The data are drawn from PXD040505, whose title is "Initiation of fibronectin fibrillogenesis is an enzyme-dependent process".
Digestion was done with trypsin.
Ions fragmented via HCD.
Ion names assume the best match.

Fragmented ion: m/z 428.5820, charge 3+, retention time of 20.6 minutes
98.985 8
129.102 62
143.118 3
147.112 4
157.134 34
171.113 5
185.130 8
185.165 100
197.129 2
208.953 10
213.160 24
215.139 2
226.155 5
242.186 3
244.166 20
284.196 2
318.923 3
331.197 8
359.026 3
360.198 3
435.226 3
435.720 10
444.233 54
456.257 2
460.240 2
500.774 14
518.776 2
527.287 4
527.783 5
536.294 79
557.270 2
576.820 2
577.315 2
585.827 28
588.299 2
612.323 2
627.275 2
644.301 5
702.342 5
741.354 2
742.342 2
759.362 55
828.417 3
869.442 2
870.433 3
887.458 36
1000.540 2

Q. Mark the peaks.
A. 147.112 y1 +K, 244.166 y2 +P, 331.197 y3 +S, 460.240 y4 +E, 588.299 y5 +Q, 702.342 y6 +N, 759.362 y7 +G, 887.458 y8 +K, 444.233 y8²⁺, 1000.540 y9 +I, 500.774 y9²⁺, 536.294 y10²⁺ +A, 585.827 y11²⁺ +V, 213.160 b2 +LV, 284.196 b3 +A, 129.102 y1-H2O, 226.155 y2-H2O, 741.354 y7-H2O, 742.342 y7-NH3, 869.442 y8-H2O, 870.433 y8-NH3, 435.226 y8-H2O²⁺, 435.720 y8-NH3²⁺, 527.287 y10-H2O²⁺, 527.783 y10-NH3²⁺, 576.820 y11-H2O²⁺, 577.315 y11-NH3²⁺, 185.165 a2, 143.118 internal VA-CO, 157.134 internal AI-CO, 171.113 internal VA, 185.130 internal AI, 242.186 internal IK

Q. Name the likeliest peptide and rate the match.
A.
* LVAIKGNQESPK: very strong

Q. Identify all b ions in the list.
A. b2 and b3.